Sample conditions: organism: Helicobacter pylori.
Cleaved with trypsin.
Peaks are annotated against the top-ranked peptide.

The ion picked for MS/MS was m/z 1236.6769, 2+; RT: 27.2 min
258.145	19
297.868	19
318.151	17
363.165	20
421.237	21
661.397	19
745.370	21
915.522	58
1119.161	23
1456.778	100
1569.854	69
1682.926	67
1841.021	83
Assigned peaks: 915.522: y8 | 1456.778: y13 | 1569.854: y14 | 1682.926: y15 | 1841.021: y17 | 258.145: y2-17 | 363.165: internal FSQ
Proposed sequence: GVFSQISAILAQNDISLNNVLQK
P(correct): 0.60
Neutral mass: 2471.339 Da